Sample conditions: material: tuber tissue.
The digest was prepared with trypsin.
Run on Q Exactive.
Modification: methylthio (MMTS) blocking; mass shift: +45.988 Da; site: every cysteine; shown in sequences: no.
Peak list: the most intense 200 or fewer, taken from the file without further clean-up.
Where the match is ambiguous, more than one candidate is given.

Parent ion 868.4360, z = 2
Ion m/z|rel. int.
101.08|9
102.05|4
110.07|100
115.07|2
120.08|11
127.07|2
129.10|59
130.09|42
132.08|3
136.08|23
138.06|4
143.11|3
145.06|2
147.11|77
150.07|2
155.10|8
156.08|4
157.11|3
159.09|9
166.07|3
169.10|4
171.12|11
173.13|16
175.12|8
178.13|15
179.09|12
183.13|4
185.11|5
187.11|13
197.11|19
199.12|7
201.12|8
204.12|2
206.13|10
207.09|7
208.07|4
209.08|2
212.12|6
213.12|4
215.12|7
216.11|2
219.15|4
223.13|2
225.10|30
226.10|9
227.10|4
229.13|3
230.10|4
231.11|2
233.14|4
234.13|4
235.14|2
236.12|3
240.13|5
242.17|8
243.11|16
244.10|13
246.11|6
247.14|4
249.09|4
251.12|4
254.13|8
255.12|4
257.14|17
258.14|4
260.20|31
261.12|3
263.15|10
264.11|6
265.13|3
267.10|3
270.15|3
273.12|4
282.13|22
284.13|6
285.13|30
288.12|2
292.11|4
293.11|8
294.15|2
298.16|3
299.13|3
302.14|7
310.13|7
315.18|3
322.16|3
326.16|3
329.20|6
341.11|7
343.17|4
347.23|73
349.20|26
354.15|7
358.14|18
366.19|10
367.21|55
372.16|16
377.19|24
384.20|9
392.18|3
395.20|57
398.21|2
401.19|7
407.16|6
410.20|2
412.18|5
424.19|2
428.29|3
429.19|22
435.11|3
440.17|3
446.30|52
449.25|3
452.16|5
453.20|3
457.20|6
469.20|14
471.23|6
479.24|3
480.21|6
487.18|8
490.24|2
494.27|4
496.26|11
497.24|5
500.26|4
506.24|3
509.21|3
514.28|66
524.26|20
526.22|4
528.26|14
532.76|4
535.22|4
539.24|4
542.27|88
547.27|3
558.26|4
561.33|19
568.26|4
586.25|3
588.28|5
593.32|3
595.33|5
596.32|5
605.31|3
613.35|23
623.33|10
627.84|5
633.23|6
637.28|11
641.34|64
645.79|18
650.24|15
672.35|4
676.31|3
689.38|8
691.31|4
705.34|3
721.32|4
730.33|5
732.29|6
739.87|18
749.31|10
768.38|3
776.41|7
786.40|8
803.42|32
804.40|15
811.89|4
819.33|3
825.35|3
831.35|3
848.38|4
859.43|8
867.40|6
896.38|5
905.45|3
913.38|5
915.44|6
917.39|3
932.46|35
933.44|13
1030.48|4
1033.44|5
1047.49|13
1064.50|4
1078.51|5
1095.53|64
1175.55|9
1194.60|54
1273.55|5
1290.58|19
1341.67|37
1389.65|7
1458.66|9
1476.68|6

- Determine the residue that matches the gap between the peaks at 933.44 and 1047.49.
  The residue mass of asparagine (N) is 114.04, which matches the gap of 114.05.

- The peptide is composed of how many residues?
  Its length is 15 residues.

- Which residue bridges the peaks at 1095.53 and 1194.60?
  The interval measures 99.07 and matches valine (V), residue mass 99.07.

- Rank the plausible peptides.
  LGSHFVYENQDVSIK (very strong, 99%)

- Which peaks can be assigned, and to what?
  102.05 [imm(E)], 110.07 [imm(H)], 120.08 [imm(F)], 129.10 [y1-H2O], 130.09 [y1-NH3], 136.08 [imm(Y)], 145.06 [internal GS], 147.11 [y1], 201.12 [internal SI], 207.09 [internal SH-H2O], 225.10 [internal SH], 257.14 [internal HF-CO], 258.14 [internal HF-CO M+1], 260.20 [y2], 285.13 [internal HF], 293.11 [internal YE], 302.14 [internal DVS], 347.23 [y3], 358.14 [internal NQD], 367.21 [a4], 377.19 [b4-H2O], 384.20 [internal HFV], 392.18 [internal VYE], 395.20 [b4], 407.16 [internal YEN], 428.29 [y4-H2O], 429.19 [internal GSHF], 446.30 [y4], 457.20 [internal NQDV], 471.23 [internal SHFV], 487.18 [internal ENQD], 514.28 [a5], 524.26 [b5-H2O], 535.22 [internal YENQ], 542.27 [b5], 547.27 [internal HFVY], 561.33 [y5], 588.28 [b10 2+], 613.35 [a6], 623.33 [b6-H2O], 637.28 [b11-NH3 2+], 641.34 [b6], 645.79 [b11 2+], 689.38 [y6], 730.33 [b13-NH3 2+], 739.87 [y12 2+], 776.41 [a7], 786.40 [b7-H2O], 803.42 [y7], 804.40 [b7], 811.89 [y14 2+], 859.43 [precursor-H2O 2+], 905.45 [a8], 915.44 [b8-H2O], 932.46 [y8], 933.44 [b8], 1047.49 [b9], 1078.51 [y9-NH3], 1095.53 [y9], 1175.55 [b10], 1194.60 [y10], 1273.55 [b11-NH3], 1290.58 [b11], 1341.67 [y11], 1389.65 [b12], 1458.66 [b13-H2O], 1476.68 [b13]

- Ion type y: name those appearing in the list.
  y1, y2, y3, y4, y5, y6, y7, y8, y9, y10, y11, y12 and y14.

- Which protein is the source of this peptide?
  Stigma expressed protein (KY290_018060, A0ABQ7VD43), residues 99 to 113.